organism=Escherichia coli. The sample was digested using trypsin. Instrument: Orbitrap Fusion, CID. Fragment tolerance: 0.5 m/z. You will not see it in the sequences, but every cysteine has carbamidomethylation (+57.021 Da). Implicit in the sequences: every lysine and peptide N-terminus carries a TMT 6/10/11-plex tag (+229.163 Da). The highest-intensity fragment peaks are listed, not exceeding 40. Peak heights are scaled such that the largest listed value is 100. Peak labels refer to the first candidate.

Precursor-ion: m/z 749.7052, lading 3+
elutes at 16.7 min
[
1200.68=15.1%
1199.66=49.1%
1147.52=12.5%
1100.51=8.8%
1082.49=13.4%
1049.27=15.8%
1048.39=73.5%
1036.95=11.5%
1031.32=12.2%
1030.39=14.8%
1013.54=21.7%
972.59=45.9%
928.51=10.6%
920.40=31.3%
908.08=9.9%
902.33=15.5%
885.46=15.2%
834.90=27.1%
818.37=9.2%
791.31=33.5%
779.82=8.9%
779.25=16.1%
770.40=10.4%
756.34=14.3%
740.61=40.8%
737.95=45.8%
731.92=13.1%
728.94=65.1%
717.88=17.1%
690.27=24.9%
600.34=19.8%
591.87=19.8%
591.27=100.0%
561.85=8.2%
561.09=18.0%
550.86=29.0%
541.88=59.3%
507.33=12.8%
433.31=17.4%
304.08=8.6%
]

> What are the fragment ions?
y2+ (304.08), y3+ (433.31), y5+ (690.27), y6+ (791.31), y7+ (920.40), y8+ (1048.39), y9+ (1147.52), b5+ (756.34), b6+ (885.46), b7+ (1013.54), b7++ (507.33), b8+ (1100.51), b8++ (550.86), b9+ (1199.66), b9++ (600.34), b11++ (728.94), b12++ (779.25), b14++ (908.08), b15++ (972.59), b16++ (1036.95), y7-H2O+ (902.33), y8-H2O+ (1030.39), b8-H2O++ (541.88), b9-H2O++ (591.27), b12-H2O++ (770.40), b13-H2O++ (834.90), y8-H2O+ isotope (1031.32), y8+ isotope (1049.27), b9+ isotope (1200.68)

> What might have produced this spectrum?
ALNVEEQSVQETEQEER (almost certain)